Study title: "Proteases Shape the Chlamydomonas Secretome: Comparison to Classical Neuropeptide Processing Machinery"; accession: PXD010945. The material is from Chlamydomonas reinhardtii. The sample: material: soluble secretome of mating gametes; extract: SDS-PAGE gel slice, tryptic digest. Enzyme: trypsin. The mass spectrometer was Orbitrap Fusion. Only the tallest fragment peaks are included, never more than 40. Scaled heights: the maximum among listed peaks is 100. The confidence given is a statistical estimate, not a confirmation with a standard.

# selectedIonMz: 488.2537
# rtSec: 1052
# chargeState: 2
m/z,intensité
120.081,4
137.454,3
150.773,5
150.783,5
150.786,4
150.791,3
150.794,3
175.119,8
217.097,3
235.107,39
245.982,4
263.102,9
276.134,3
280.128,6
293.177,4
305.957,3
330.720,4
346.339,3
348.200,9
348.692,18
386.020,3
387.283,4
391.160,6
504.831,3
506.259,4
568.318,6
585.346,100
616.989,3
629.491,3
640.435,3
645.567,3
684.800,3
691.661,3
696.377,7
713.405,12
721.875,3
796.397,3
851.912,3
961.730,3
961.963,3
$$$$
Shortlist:
1. DFQPANKR (prob. 90%)
Modified residues: none; Mass error: -0.5 ppm; Matched intensity: 68%; Backbone bonds with an ion: 3 of 7; From protein: Ribulose bisphosphate carboxylase small subunit, chloroplastic 1 (RBCS1, P00873); Location: 176-183
Interpreted peaks:
* 175.119 = y1
* 585.346 = y5
* 293.177 = y5^2
* 713.405 = y6
* 263.102 = b2
* 391.160 = b3
* 568.318 = y5-NH3
* 696.377 = y6-NH3
* 348.692 = y6-NH3^2
* 235.107 = a2
* 276.134 = internal FQ
* 120.081 = immonium F